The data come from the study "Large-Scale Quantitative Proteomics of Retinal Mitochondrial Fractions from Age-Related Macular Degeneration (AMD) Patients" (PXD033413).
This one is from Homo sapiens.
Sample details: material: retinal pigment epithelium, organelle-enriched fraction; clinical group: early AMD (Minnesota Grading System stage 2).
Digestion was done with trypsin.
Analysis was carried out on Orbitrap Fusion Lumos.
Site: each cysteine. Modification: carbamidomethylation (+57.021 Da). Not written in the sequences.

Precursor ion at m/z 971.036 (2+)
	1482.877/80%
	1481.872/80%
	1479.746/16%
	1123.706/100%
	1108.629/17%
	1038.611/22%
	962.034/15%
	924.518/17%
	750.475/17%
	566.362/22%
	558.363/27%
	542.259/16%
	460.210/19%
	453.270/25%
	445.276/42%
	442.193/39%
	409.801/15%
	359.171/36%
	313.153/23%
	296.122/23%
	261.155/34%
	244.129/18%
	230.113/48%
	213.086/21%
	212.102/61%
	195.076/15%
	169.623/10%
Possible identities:
* QTTEPNFPEILLIAINK 90%
Mods: none
Elemental formula: C89H145N21O27
Bond coverage: 6 of 16
Protein: Unconventional myosin-VIIa (MYO7A, Q13402)
Position in protein: 2119-2135
Measured neutral mass: 1940.057 Da
Residues whose order the peaks leave open: Q1-T2, T3-E4, P5-F7, P8-L12, A14-I15, N16-K17
Assignments:
	1482.877/80% = y(13)+i
	1481.872/80% = y(13)
	1479.746/16% = ?
	1123.706/100% = y(10)
	1108.629/17% = ?
	1038.611/22% = ?
	962.034/15% = precursor-H2O(2+)
	924.518/17% = ?
	750.475/17% = ?
	566.362/22% = ?
	558.363/27% = y(5)
	542.259/16% = ?
	460.210/19% = b(4)
	453.270/25% = int PEIL
	445.276/42% = y(4)
	442.193/39% = b(4)-H2O
	409.801/15% = ?
	359.171/36% = int PNF
	313.153/23% = b(3)-H2O
	296.122/23% = ?
	261.155/34% = y(2)
	244.129/18% = y(2)-NH3
	230.113/48% = b(2)
	213.086/21% = b(2)-NH3
	212.102/61% = b(2)-H2O
	195.076/15% = ?
	169.623/10% = ?